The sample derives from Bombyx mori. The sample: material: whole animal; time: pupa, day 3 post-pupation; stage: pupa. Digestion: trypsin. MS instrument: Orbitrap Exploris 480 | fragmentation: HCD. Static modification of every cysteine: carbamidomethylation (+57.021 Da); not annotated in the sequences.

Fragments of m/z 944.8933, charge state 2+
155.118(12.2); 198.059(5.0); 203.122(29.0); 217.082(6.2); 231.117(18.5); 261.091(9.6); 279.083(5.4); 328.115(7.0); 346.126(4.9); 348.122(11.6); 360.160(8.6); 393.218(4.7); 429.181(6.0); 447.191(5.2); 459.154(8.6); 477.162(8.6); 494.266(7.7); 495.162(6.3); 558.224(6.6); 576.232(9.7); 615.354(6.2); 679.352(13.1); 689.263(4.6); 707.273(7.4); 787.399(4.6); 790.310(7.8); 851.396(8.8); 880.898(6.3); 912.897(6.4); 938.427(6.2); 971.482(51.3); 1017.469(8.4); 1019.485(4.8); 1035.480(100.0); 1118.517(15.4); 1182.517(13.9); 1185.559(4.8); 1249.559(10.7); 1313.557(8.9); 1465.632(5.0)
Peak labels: y3 +M(ox)VK = 393.218 | y4 +T = 494.266 | y6 +GQ = 679.352 | y8 +GD = 851.396 | y9 +S = 938.427 | y10 +P = 1035.480 | y11 +M(ox) = 1182.517 | y12 +M = 1313.557 | b2 +VM = 231.117 | b3 +E = 360.160 | b4 +S = 447.191 | b5 +E = 576.232 | b6 +M = 707.273 | y8-CH4SO = 787.399 | y10-CH4SO = 971.482 | y10-H2O = 1017.469 | y11-CH4SO = 1118.517 | y12-CH4SO = 1249.559 | y14-CH4SO = 1465.632 | b4-H2O = 429.181 | b5-H2O = 558.224 | b6-H2O = 689.263 | b7-CH4SO = 790.310 | a2 = 203.122 | precursor-CH4SO²⁺ = 912.897 | internal ES = 217.082 | internal ME = 261.091 | internal MM(ox) = 279.083 | internal ESE-H2O = 328.115 | internal ESE = 346.126 | internal MES = 348.122 | internal SEMM(ox) = 495.162
Match: VMESEMM(ox)PSGDGQTM(ox)VK [0.99]
Calculated mass: 1887.7723 Da
Error: -0.1 ppm
Cleavages seen: 11 of 16